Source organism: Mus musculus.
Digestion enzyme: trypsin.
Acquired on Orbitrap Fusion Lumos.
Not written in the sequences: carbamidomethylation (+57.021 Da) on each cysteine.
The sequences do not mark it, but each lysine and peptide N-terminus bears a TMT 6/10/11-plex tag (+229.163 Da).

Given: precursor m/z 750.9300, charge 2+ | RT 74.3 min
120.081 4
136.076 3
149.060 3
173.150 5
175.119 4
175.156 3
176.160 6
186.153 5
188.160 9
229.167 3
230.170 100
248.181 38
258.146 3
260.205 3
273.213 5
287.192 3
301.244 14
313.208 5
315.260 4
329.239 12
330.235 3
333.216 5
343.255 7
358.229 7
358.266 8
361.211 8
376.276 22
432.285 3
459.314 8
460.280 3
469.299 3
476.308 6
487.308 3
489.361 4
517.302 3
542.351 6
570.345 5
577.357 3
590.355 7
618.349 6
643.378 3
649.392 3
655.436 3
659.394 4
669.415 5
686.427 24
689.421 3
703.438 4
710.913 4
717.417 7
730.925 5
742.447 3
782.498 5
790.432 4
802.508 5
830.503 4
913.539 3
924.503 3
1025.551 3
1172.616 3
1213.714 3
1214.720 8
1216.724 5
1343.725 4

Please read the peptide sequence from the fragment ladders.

Taking the precursor at m/z 750.9300 with its charge of 2+, we get a neutral mass of 1499.845 Da.

y ladder from the C-terminus, baseline water + proton = 19.018:
y1 376.276: +357.258 = K(+229.16)
y2 489.361: +113.085 = L/I
y3 649.392: +160.031 = C(+57.02)
y ion 924.503: +275.111 = a gap, perhaps F + Q, or M(+15.99) + Q
y ion 1025.551: +101.048 = T
y ion 1172.616: +147.065 = F
What is left from the last y ion to MH+: 328.24 = V with the terminal +229.16

b series (read from the N-terminus; start 1.007, a proton):
b1 329.239: +328.232 = V with the terminal +229.16
b2 476.308: +147.069 = F
b3 577.357: +101.049 = T

Combined: VFT[gap 275.111]CLK. These steps give only the mass of each gap. Each L may be isoleucine.

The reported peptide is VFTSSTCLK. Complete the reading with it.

SST weighs 275.112, for the gap of 275.111.
The peptide's calculated mass is 1499.842 Da.

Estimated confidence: 0.99
Peak annotations:
ion	m/z
y1+	376.276
y2+	489.361
y3+	649.392
y6+	924.503
y7+	1025.551
y8+	1172.616
b1+	329.239
b2+	476.308
b3+	577.357
y1-H2O+	358.266
a1+	301.244
F immonium	120.081
whole tag	230.170